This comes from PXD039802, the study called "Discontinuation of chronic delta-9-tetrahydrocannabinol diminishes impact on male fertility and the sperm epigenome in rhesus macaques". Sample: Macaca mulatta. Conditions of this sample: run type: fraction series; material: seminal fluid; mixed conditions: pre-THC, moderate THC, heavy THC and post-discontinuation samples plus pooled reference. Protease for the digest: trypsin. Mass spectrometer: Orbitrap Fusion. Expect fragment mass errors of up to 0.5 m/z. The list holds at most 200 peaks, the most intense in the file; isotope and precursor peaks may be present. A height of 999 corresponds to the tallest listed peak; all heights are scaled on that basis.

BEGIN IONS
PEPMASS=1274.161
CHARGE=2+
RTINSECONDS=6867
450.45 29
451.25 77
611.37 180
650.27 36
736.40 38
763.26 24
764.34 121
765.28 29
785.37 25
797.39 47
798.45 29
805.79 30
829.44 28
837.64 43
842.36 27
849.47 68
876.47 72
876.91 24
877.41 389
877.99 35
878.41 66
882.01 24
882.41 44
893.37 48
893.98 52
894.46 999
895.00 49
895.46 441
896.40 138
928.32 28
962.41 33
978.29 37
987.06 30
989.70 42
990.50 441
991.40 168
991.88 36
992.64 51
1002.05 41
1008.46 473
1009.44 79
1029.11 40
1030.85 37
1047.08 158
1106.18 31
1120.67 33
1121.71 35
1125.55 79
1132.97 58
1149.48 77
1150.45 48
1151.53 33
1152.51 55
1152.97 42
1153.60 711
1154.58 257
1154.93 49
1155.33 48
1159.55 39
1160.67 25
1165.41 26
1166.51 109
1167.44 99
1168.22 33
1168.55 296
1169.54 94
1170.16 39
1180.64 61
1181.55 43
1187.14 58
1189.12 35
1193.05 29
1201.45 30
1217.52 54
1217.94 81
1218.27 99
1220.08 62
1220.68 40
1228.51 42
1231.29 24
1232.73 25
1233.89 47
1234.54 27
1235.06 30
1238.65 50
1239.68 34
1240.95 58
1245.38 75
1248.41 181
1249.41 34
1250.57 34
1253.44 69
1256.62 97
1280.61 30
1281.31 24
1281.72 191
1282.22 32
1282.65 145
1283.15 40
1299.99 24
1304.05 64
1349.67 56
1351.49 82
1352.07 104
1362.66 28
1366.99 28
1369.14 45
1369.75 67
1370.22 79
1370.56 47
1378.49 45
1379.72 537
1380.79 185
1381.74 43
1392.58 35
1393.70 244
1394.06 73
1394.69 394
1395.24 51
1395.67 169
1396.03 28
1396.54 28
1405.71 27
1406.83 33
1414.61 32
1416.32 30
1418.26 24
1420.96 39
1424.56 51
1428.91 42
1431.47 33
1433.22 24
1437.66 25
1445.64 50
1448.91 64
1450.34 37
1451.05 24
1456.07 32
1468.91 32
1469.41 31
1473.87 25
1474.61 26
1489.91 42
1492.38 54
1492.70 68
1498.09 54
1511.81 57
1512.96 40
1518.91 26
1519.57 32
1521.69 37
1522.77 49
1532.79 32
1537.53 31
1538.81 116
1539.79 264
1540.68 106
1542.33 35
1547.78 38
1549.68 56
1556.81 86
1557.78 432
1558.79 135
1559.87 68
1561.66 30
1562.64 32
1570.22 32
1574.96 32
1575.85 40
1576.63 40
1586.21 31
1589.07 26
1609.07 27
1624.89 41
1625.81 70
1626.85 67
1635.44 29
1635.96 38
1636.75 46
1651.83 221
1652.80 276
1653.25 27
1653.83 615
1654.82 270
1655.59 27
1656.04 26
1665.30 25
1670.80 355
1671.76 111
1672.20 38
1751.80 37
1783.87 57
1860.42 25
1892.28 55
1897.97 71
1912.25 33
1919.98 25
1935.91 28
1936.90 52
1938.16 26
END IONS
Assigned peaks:
* 451.25 = y_1
* 611.37 = y_2
* 797.39 = y_3
* 894.46 = y_4
* 1008.46 = y_5
* 1168.55 = y_6
* 1281.72 = y_7
* 1394.69 = y_8
* 1557.78 = y_9
* 1670.80 = y_10
* 1897.97 = y_12
* 650.27 = b_3
* 764.34 = b_4
* 877.41 = b_5
* 990.50 = b_6
* 1153.60 = b_7
* 1379.72 = b_9
* 1539.79 = b_10
* 1653.83 = b_11
* 1936.90 = b_13
* 876.47 = y_4-18
* 1652.80 = y_10-18
* 1522.77 = b_10-17
* 1919.98 = b_13-17
* 736.40 = a_4
* 849.47 = a_5
* 765.28 = b_4 iso1
* 798.45 = y_3 iso1
* 991.40 = b_6 iso1
* 1009.44 = y_5 iso1
* 1154.58 = b_7 iso1
* 1169.54 = y_6 iso1
* 1380.79 = b_9 iso1
* 1540.68 = b_10 iso1
* 1558.79 = y_9 iso1
* 1654.82 = b_11 iso1
* 1671.76 = y_10 iso1
Proposed peptides:
#1 (+304.21)-SEENILYLLC(+57.02)NPWC(+57.02)K(+304.21) (confidence 0.99)
PTMs: a TMTpro tag on the N-terminus, carbamidomethylation on C10, carbamidomethylation on C14 and a TMTpro tag on K15 | Backbone bonds with an ion: 12 of 14 | Source protein: Protein-glutamine gamma-glutamyltransferase 4 (TGM4, A0A5F8AHV0) | Species: Macaca mulatta | Stretches of unproven order: S1-E3